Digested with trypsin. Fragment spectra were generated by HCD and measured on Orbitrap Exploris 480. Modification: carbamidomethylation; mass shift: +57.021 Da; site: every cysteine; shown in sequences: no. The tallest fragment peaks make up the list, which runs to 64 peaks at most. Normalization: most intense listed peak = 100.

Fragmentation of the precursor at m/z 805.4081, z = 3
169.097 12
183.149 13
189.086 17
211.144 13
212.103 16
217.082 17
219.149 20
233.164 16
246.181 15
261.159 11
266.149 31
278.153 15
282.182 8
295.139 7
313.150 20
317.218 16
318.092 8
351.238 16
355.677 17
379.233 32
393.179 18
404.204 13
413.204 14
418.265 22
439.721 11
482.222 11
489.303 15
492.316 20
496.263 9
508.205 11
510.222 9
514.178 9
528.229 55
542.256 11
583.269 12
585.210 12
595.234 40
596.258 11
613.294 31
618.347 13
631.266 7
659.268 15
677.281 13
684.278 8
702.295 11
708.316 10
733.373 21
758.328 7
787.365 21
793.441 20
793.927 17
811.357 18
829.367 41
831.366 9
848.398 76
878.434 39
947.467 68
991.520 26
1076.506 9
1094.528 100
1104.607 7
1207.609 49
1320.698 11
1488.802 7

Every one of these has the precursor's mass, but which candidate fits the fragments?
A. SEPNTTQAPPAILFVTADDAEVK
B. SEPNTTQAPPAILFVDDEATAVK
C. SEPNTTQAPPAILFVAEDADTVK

Choice B (SEPNTTQAPPAILFVDDEATAVK). Count of matched b and y ions: 11 for A, 13 for B and 11 for C.

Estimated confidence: 0.99
Fragment assignments:
169.097: int. AP
189.086: a2
212.103: int. PN
217.082: b2
233.164: int. LF-CO
246.181: y2
261.159: int. LF
266.149: int. APP
282.182: int. PAI
295.139: int. PNT-H2O
313.150: int. PNT
317.218: y3
379.233: int. PPAI
418.265: y4
489.303: y5
492.316: int. PPAIL
542.256: int. PNTTQ
613.294: int. PNTTQA
618.347: y6
733.373: y7
758.328: b7
811.357: b8-H2O
829.367: b8
831.366: y8-NH3
848.398: y8
947.467: y9
1076.506: b11-H2O
1207.609: b12
1488.802: y14